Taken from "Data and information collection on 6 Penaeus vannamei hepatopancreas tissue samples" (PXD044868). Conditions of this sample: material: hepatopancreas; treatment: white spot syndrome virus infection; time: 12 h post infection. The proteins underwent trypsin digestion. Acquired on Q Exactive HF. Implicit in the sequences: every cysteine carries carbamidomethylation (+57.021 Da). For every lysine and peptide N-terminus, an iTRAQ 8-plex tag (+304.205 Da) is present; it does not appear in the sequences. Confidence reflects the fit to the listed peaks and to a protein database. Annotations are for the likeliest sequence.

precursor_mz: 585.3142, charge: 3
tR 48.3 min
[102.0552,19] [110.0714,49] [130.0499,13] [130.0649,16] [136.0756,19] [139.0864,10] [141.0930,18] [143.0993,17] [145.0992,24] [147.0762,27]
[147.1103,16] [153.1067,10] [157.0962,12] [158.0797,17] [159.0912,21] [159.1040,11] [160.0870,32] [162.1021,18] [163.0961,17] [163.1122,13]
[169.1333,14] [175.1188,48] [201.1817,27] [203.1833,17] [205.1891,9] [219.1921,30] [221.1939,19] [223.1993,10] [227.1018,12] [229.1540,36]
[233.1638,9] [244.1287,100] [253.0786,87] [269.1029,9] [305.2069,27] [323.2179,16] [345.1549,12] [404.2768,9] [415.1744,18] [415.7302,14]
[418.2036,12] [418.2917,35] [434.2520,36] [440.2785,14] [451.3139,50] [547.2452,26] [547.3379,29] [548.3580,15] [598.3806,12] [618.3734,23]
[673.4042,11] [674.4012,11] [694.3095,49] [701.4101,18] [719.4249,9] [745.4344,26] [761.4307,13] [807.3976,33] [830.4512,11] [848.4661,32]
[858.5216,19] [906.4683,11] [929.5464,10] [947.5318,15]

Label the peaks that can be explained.
694.3095 y5, 175.1188 y1, 434.2520 b1, 807.3976 y6, 848.4661 b5, 547.3379 b2, 547.2452 y4, 618.3734 b3, 102.0552 imm E, 701.4101 b4-H2O, 947.5318 b6, 418.2036 y3, 906.4683 y7, 830.4512 b5-H2O, 719.4249 b4

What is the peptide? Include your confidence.
ELATEVLFEQDR
Match probability: 0.99

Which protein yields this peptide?
Actin-related protein 10 (C7M84_019361, A0A3R7P739), residues 265 to 276.

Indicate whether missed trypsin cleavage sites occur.
None present.

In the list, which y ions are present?
y1, y3, y4, y5, y6 and y7.